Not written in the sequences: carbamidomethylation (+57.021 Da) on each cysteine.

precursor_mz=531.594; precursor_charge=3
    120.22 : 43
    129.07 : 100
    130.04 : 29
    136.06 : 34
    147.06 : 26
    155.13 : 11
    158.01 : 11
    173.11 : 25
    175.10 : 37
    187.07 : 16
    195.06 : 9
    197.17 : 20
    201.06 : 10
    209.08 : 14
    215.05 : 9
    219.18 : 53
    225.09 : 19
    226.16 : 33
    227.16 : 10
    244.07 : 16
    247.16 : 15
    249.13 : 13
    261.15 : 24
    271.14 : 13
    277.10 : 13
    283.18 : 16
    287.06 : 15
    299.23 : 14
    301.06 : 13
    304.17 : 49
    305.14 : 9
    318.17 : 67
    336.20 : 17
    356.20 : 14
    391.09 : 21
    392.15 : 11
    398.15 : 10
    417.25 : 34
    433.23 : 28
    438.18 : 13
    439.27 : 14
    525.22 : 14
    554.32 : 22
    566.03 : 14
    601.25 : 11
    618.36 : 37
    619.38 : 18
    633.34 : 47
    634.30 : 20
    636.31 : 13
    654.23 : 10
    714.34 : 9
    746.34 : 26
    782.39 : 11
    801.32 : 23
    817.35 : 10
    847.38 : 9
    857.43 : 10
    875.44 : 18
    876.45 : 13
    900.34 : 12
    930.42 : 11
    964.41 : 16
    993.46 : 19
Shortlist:
#1 VFESHGQDYLVGNK (0.99)
Modifications: none
Chemical formula: C71H105N19O23
Explained intensity: 35%
Bond coverage: 8 of 13
Residues the ladder does not order: V1-F2, E3-S4, G6-D8, Y9-L10
Peak assignments:
120.22,imm F
129.07,y1-H2O
136.06,imm Y
147.06,y1
209.08,y4++
219.18,a2
244.07,y2-NH3
247.16,b2
261.15,y2
318.17,y3
417.25,y4
566.03,y10++
900.34,b8
993.46,y9

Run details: The specimen is from Rattus norvegicus. The study asks how semisynthetic fusicoccin-A derivatives, which promote neurite outgrowth, change the 14-3-3 protein interactome in neurons. Lysates of cultured rat cortical neurons were pulled down with GST-14-3-3 epsilon (wild type or the K49E binding mutant) in the presence of fusicoccin-A, FC-NCPC or ethanol vehicle, and the bound proteins were identified by LC-MS/MS. Enzyme: trypsin. Instrument = Orbitrap Fusion. Fragment m/z values are accurate only to about 0.5.